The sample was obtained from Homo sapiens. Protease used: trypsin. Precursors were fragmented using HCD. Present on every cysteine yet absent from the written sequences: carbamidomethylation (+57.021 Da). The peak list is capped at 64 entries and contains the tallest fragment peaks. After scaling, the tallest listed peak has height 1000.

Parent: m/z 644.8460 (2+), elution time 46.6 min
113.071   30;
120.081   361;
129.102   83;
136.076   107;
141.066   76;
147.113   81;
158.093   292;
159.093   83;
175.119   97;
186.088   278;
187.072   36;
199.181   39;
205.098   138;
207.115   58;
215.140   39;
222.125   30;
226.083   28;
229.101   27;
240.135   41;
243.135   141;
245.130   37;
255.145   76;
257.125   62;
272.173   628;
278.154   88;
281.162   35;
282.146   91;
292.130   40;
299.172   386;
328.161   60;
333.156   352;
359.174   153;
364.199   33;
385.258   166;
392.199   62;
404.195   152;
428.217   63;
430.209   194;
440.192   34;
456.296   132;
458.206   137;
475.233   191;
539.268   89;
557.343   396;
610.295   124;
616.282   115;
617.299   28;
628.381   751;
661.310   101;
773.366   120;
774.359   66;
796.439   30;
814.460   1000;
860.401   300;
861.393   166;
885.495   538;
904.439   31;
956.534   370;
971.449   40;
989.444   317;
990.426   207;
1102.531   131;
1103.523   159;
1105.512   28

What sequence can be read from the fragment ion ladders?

The precursor m/z of 644.8460 at charge 2+ translates to a neutral mass of 1287.677 Da.

Series: y; read from: C-terminus; start: water plus a proton (19.018):
y1 175.119: +156.101 = R
y2 272.173: +97.054 = P
y3 385.258: +113.085 = L/I
y4 456.296: +71.038 = A
y5 557.343: +101.047 = T
y6 628.381: +71.038 = A
y7 814.460: +186.079 = W
y8 885.495: +71.035 = A
y9 956.534: +71.039 = A
Gap between the last y ion and the whole peptide (MH+): 332.15 = a gap that this step does not resolve

Reading the b ions from the N-terminus, with a proton (1.007) as the start:
b2 205.098: +204.091 = maybe F + G; order not shown
b3 333.156: +128.058 = Q
b4 404.195: +71.039 = A
b5 475.233: +71.038 = A
b6 661.310: +186.077 = W
b? 904.439: +243.129 = maybe D + K, or R + S; order not shown
Delta (MH+ - H2O - last b): 366.24 = a gap that this step does not resolve

So far the sequence reads <gap 204.091>QAAWATALPR, with masses in place of the unread parts. Mass does not tell L from I, so L stands for either.

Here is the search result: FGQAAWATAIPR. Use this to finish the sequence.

Gap 204.091 -> FG (204.090)
Total: 1287.672 Da calculated, 1287.677 Da from the precursor.

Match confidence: very strong
Fragment ions: 120.081 [F immonium] | 158.093 [y1-NH3] | 159.093 [W immonium] | 175.119 [y1] | 186.088 [GQ internal] | 205.098 [b2] | 255.145 [y2-NH3] | 257.125 [GQA internal] | 272.173 [y2] | 328.161 [GQAA internal] | 333.156 [b3] | 359.174 [WAT internal] | 385.258 [y3] | 404.195 [b4] | 430.209 [AWAT internal] | 456.296 [y4] | 458.206 [b5-NH3] | 475.233 [b5] | 557.343 [y5] | 628.381 [y6] | 661.310 [b6] | 796.439 [y7-H2O] | 814.460 [y7] | 885.495 [y8] | 904.439 [b9] | 956.534 [y9]